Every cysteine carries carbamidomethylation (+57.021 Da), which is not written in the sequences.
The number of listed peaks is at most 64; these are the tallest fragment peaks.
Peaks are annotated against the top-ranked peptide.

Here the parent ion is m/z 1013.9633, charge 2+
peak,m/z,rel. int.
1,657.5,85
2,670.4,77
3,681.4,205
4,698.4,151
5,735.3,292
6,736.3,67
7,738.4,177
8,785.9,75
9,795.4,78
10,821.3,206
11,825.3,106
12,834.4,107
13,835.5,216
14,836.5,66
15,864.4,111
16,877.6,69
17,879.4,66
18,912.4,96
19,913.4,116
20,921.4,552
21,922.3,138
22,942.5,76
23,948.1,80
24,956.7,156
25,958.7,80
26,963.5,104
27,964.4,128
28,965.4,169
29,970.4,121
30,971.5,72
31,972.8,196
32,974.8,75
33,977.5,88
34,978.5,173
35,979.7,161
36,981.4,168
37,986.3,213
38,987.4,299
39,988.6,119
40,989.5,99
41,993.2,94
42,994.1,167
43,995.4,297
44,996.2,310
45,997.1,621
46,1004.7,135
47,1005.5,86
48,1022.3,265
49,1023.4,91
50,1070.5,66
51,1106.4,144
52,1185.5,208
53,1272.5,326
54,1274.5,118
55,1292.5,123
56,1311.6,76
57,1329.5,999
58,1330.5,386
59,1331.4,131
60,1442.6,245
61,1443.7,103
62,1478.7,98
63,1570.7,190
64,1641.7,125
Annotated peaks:
- 1329.5: y13
- 921.4: y9
- 1330.5: y13 M+1
- 1272.5: y12
- 735.3: y7
- 1022.3: y10
- 1442.6: y14
- 1185.5: y11
- 681.4: b7-17
- 1570.7: y15
- 738.4: b8-17
- 978.5: y19(2+)
- 698.4: b7
- 1106.4: b11
- 922.3: y9 M+1
- 1641.7: y16
- 1292.5: b13
- 864.4: y8
- 825.3: b9-17
- 1443.7: y14 M+1
- 1478.7: b15
- 1023.4: y10 M+1
- 977.5: a10
- 670.4: a7
- 1311.6: y13-18
- 785.9: y15(2+)
- 736.3: y7 M+1
Sequence: ANSLAQLGSYTGEGESDEAK
Confidence: near certain
Runners-up: n/a
Formula: C83H131N23O36
Mass error: -0.3 ppm
Explained intensity: 51%
Backbone bonds with an ion: 12 of 19
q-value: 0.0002
Neutral mass: 2025.912 Da
Stretches of unproven order: N2-L4, G14-E15, S16-K20

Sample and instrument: Proteolysis was carried out with trypsin. Fragmented using CID. Fragment masses are of low resolution, good to about 0.5 m/z.